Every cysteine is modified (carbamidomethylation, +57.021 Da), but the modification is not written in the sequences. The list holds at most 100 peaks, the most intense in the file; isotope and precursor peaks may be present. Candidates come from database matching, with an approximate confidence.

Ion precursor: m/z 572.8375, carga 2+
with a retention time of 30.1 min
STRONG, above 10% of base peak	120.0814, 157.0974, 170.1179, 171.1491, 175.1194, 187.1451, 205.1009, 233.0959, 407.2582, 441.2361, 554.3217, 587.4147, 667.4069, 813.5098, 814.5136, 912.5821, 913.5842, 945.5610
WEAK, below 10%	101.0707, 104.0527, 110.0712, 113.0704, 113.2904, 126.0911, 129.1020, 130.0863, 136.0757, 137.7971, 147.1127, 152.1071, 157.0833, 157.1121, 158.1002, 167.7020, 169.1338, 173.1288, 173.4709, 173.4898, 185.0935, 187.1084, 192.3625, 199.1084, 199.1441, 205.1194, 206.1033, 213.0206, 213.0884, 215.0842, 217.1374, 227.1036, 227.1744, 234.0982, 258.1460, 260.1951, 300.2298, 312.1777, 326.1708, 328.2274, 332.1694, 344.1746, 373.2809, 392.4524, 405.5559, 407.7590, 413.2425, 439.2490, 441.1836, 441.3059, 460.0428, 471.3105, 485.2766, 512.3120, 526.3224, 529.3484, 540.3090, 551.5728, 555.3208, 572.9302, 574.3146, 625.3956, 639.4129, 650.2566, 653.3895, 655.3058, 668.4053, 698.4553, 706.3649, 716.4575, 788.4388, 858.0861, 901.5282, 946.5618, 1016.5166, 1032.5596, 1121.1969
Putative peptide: TMVPEK(+86.04)LLK
Certainty: 0.90
Other possibilities: none
Theoretical neutral mass: 1143.6573 Da
Precursor mass error: +2.7 ppm
Explained intensity: 63%
Protein match: Clathrin coat assembly protein AP180 (Snap91, Q61548)
Location: 158-166
Protein's organism: Mus musculus
Neutral mass: 1143.660 Da
Stretches of unproven order: T1-M2
Fragment annotation: 104.0527 imm. M, 129.1020 y1-H2O, 130.0863 y1-NH3, 147.1127 y1, 199.1084 int(PE-CO), 205.1009 a2, 206.1033 a2 M+1, 215.0842 b2-H2O, 227.1036 int(PE), 227.1744 int(LL), 233.0959 b2, 234.0982 b2 M+1, 260.1951 y2, 326.1708 int(VPE), 332.1694 b3, 373.2809 y3, 407.2582 y6^2, 407.7590 y6^2 M+1, 441.2361 int(PEK(+86.04)), 441.3059 int(K(+86.04)LL), 554.3217 int(PEK(+86.04)L), 555.3208 int(PEK(+86.04)L) M+1, 587.4147 y4, 667.4069 int(PEK(+86.04)LL), 668.4053 int(PEK(+86.04)LL) M+1, 716.4575 y5, 813.5098 y6, 814.5136 y6 M+1, 912.5821 y7, 913.5842 y7 M+1

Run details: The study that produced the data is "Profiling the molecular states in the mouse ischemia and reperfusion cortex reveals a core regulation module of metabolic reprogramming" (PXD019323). Source organism: Mus musculus. Enzyme: trypsin. Instrument: Q Exactive Plus, HCD.